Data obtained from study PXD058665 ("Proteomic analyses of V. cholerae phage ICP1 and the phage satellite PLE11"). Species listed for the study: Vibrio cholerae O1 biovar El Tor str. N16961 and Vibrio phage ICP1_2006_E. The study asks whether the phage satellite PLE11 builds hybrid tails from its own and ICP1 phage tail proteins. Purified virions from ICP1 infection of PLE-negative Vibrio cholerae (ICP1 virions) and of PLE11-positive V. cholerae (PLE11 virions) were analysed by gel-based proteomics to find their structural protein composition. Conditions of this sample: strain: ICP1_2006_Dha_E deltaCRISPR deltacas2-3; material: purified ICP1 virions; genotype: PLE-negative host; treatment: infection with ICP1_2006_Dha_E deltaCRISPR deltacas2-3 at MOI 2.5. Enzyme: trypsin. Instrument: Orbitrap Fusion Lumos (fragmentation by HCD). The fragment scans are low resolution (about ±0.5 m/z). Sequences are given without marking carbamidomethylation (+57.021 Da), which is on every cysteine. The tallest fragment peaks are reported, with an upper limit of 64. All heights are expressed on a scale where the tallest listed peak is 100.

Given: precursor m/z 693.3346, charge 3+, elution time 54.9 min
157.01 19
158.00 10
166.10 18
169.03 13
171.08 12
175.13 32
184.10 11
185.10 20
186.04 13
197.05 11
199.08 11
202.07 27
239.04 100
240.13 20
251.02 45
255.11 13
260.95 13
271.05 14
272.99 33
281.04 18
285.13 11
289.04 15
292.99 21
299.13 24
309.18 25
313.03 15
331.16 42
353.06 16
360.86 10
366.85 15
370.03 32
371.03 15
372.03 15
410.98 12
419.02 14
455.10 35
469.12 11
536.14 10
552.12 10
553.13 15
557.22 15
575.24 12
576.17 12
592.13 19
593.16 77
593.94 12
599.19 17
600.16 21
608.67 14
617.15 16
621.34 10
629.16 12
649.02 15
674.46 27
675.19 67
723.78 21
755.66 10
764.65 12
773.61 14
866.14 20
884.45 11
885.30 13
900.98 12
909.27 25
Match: VPSNAVVM[Oxidation]SNLMSDGNDRR
Estimated confidence: 70%
Lower-ranked matches: VPSNAVVMSNLM[Oxidation]SDGNDRR (30%)
The peaks do not settle the modification site.
Source protein: Uncharacterized protein ORF76 (ORF76, F1D198)
Labelled peaks (top candidate):
mz,ion
175.13,y1
331.16,y2
617.15,y5
366.85,y6 2+
197.05,b2
469.12,b5